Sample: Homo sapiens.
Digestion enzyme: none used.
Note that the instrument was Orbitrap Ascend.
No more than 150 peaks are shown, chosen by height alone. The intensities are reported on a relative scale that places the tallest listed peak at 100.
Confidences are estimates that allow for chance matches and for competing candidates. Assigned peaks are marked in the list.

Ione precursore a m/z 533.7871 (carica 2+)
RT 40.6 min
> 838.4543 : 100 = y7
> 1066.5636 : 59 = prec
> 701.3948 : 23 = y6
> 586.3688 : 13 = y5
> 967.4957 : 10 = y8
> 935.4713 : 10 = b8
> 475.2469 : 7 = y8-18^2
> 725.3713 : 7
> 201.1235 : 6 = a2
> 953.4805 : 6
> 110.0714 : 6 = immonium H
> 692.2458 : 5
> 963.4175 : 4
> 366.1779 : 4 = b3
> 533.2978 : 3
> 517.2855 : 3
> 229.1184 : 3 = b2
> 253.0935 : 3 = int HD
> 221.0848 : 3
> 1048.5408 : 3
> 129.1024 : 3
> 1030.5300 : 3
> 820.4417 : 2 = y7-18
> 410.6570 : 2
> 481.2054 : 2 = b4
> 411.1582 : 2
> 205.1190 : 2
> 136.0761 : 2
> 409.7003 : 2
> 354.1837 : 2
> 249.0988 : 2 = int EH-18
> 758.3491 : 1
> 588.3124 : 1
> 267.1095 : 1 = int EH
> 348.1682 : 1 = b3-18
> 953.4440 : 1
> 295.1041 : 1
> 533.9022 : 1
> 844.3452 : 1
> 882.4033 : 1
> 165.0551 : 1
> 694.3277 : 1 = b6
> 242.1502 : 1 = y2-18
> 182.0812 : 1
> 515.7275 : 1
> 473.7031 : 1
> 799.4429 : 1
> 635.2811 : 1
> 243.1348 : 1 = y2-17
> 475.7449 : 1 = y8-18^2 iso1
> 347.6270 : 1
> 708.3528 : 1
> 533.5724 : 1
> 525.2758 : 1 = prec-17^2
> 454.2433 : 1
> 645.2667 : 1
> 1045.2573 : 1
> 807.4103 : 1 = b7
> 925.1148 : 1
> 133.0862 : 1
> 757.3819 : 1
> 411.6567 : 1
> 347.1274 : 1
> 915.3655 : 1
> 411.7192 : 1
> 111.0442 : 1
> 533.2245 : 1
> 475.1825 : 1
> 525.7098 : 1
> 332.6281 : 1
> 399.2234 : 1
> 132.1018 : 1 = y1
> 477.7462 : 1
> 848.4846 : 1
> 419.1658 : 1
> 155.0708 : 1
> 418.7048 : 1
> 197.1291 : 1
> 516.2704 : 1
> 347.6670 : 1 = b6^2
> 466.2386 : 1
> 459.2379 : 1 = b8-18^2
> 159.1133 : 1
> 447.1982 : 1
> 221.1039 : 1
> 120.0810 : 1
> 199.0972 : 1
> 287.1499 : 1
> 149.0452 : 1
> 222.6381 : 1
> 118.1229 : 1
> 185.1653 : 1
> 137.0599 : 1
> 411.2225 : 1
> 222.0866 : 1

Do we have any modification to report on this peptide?
No, there is none to report.

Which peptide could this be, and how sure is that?
1. VEHDGRIQI (firm)

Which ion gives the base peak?
The signal at m/z 838.4543 corresponds to y7, namely the last 7 residues (HDGRIQI), charge 1+.

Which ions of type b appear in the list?
b2, b3, b4, b6, b7 and b8.

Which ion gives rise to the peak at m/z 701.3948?
m/z 701.3948 is assigned as y6, that is, the last 6 residues (DGRIQI), charge 1+.